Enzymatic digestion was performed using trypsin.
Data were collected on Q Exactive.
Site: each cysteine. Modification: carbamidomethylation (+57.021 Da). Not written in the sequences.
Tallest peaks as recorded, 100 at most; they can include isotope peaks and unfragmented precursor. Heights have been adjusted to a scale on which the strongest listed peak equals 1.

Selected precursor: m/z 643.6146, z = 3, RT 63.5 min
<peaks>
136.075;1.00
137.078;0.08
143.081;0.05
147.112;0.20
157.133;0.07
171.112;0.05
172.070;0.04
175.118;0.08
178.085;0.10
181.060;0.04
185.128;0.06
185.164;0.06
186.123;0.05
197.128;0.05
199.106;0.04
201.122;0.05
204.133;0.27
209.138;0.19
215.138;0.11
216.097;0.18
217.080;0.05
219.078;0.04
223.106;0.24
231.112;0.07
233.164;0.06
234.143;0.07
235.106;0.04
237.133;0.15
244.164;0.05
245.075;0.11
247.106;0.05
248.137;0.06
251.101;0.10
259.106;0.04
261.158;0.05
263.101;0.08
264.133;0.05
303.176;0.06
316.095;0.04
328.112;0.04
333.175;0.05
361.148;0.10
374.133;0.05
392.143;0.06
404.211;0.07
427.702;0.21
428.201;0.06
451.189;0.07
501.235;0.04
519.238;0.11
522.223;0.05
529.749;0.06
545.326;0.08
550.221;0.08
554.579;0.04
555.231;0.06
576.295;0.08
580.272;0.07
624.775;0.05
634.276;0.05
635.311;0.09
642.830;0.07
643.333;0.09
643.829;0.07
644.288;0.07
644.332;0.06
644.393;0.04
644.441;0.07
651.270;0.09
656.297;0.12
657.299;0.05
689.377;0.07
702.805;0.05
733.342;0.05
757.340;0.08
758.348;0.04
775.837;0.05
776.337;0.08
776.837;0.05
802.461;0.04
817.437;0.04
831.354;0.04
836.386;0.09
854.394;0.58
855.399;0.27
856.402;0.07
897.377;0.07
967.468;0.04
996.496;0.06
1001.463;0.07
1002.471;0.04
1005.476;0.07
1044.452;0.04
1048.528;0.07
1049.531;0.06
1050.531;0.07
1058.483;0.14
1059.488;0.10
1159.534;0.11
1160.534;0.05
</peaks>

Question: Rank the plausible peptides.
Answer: YSQFDETGFPTHDAEGK
Conf.: very high
Could also be: none found

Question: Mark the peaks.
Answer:
imm(Y)	136.075
imm(Y) iso1	137.078
y(1)	147.112
internal-PT-CO	171.112
y(2)-H2O	186.123
internal-PT	199.106
y(2)	204.133
internal-SQ	216.097
internal-DE-CO	217.080
a(2)	223.106
internal-FD-CO	235.106
internal-DE	245.075
b(2)	251.101
internal-FD	263.101
y(3)	333.175
b(3)-H2O	361.148
internal-FDE-H2O	374.133
internal-FDE	392.143
y(4)	404.211
y(8) 2+	427.702
y(8) 2+ iso1	428.201
internal-PTHD	451.189
y(9) 2+	501.235
y(5)	519.238
y(10) 2+	529.749
y(11) 2+	580.272
internal-PTHDAE	651.270
y(6)	656.297
y(6) iso1	657.299
y(7)	757.340
y(7) iso1	758.348
y(14) 2+	775.837
y(14) 2+ iso1	776.337
y(14) 2+ iso2	776.837
y(15)-NH3 2+	831.354
y(8)-H2O	836.386
y(8)	854.394
y(8) iso1	855.399
y(8) iso2	856.402
y(9)	1001.463
y(9) iso1	1002.471
y(10)	1058.483
y(10) iso1	1059.488
y(11)	1159.534
y(11) iso1	1160.534

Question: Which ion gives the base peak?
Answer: The ion observed at m/z 136.075 is imm(Y). It represents the immonium ion of tyrosine.

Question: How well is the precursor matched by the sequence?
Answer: Referenced to the computed m/z of 643.6148, the error is -0.2 ppm.